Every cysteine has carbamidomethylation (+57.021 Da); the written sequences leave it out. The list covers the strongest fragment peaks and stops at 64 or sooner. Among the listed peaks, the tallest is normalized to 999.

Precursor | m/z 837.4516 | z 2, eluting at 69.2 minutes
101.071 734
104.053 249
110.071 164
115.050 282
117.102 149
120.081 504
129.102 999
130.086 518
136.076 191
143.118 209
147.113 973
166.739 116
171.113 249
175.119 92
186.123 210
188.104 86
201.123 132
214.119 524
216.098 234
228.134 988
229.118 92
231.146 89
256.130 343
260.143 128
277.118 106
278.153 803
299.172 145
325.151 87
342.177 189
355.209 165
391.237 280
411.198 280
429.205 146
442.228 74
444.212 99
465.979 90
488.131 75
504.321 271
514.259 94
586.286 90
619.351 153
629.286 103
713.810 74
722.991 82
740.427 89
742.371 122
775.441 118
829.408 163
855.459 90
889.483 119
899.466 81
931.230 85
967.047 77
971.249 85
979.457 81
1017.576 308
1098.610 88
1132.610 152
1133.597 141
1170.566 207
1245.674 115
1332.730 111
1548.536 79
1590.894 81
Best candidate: [+43.0058]-AVQSLDKNGVDLLMK (confident)
PTMs: carbamylation on the N-terminus
Molecular formula: C71H124N20O24S
Bonds covered: 13 of 14
Protein: Actin-related protein 2/3 complex subunit 5 (ARPC5, O15511)
Protein's organism: Homo sapiens
Order not shown by the fragments: G9-V10
Matched peaks: 101.071 is imm. Q; 104.053 is imm. M; 115.050 is b1; 129.102 is y1-18; 130.086 is y1-17; 147.113 is y1; 186.123 is a2; 188.104 is int QS-28; 201.123 is int SL; 214.119 is b2; 216.098 is int QS; 228.134 is int VQ; 229.118 is int LD; 260.143 is y2-18; 278.153 is y2; 325.151 is b3-17; 342.177 is b3; 391.237 is y3; 411.198 is b4-18; 429.205 is b4; 444.212 is int QSLD; 504.321 is y4; 619.351 is y5; 775.441 is y7; 889.483 is y8; 899.466 is b8; 1017.576 is y9; 1132.610 is y10; 1170.566 is b11; 1245.674 is y11; 1332.730 is y12

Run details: The specimen is from Homo sapiens. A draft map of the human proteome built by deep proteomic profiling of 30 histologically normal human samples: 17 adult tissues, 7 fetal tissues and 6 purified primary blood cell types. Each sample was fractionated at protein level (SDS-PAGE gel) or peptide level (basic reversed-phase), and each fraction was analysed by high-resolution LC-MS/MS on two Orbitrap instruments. Sample details: clinical group: histologically normal; time: adult; material: CD8+ T cells; extract: basic reversed-phase peptide fractionation; method: basic reversed-phase fractionation, LTQ Orbitrap Velos; fraction: 17. Enzyme used for proteolysis: trypsin. Tandem mass spectra were obtained by HCD.